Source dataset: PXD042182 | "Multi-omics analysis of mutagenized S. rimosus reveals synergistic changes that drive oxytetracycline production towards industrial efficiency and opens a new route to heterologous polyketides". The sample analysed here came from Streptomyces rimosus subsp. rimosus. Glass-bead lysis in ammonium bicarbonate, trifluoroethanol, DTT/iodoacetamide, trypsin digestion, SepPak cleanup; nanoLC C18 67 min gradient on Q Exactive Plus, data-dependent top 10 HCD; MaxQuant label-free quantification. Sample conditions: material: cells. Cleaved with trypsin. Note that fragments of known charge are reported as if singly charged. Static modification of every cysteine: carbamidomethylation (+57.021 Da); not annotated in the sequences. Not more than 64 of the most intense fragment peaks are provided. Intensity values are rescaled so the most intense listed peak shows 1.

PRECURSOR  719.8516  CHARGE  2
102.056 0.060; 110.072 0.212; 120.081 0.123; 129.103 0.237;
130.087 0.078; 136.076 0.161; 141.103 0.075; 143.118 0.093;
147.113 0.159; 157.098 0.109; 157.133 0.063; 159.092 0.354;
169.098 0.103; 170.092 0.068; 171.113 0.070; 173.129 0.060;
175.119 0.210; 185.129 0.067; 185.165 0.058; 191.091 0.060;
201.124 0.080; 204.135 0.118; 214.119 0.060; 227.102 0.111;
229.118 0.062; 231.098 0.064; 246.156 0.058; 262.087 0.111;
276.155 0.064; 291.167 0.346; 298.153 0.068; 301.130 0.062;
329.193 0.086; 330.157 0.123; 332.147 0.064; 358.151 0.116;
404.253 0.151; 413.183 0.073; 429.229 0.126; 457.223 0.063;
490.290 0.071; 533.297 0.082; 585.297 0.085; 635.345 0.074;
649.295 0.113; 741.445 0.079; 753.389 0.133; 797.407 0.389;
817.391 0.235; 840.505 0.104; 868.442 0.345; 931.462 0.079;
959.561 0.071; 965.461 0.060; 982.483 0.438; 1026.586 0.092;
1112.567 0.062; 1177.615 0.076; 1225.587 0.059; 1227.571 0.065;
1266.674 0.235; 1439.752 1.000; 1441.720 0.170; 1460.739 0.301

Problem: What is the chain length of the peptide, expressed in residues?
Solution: Its length is 14 residues.

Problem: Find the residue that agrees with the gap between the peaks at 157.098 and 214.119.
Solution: Difference 57.021, in line with glycine (G) (residue mass 57.021).

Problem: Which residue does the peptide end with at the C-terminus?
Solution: Lysine, symbol K.

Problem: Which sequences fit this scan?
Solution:
* VGGGWNAYTEISGK, almost certain

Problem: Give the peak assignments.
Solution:
ion	m/z
imm(E)	102.056
a2	129.103
y1-NH3	130.087
imm(Y)	136.076
y1	147.113
b2	157.098
imm(W)	159.092
y2	204.135
b3	214.119
y3	291.167
internal-GGW	301.130
internal-GWN	358.151
y4	404.253
b5	457.223
y5	533.297
y7	797.407
y8	868.442
y9-NH3	965.461
y9	982.483
y11	1225.587

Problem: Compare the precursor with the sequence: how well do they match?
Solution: By calculation the m/z is 719.8517, which means an error of -0.1 ppm.

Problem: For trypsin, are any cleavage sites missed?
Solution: No missed sites.